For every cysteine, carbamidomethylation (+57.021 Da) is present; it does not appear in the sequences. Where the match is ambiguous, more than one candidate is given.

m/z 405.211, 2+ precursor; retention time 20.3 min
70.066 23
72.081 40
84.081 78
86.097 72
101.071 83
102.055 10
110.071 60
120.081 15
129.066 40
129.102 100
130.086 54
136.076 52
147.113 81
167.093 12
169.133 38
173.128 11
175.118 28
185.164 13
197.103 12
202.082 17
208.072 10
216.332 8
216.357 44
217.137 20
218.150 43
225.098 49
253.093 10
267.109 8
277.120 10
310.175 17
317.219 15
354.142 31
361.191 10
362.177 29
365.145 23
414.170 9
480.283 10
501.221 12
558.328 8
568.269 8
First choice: GASNYVAK
Assignment confidence: 0.98
Formula: C35H56N10O12; Theoretical neutral mass: 808.4079 Da; Bonds covered: 5 of 7; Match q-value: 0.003; Protein: Eukaryotic elongation factor 2 kinase (Eef2k, O08796); Residues: 162-169; Protein's organism: Mus musculus; Observed mass: 808.407 Da; Order not shown by the fragments: G1-A2, S3-N4
Peak identities:
70.066 23 "none"
72.081 40 "V immonium"
84.081 78 "K-NH3 immonium"
86.097 72 "none"
101.071 83 "a2"
102.055 10 "none"
110.071 60 "none"
120.081 15 "none"
129.066 40 "b2"
129.102 100 "y1-H2O"
130.086 54 "y1-NH3"
136.076 52 "Y immonium"
147.113 81 "y1"
167.093 12 "none"
169.133 38 "none"
173.128 11 "none"
175.118 28 "none"
185.164 13 "none"
197.103 12 "none"
202.082 17 "none"
208.072 10 "none"
216.332 8 "none"
216.357 44 "none"
217.137 20 "none"
218.150 43 "y2"
225.098 49 "none"
253.093 10 "none"
267.109 8 "none"
277.120 10 "none"
310.175 17 "none"
317.219 15 "y3"
354.142 31 "none"
361.191 10 "none"
362.177 29 "none"
365.145 23 "int(SNY)"
414.170 9 "none"
480.283 10 "y4"
501.221 12 "none"
558.328 8 "none"
568.269 8 "none"

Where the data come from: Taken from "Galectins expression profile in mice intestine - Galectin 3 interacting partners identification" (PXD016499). The sample comes from Mus musculus. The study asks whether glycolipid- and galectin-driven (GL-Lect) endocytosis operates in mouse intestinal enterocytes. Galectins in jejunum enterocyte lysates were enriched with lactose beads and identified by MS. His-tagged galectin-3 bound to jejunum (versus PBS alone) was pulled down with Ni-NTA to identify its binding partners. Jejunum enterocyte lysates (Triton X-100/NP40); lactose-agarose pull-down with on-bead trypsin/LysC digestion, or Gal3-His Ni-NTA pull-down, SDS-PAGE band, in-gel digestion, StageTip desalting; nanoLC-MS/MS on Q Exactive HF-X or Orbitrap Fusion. Recorded for this sample: strain: C57BL/6; material: jejunum enterocytes. Cleaved with trypsin. Precursors were fragmented using HCD.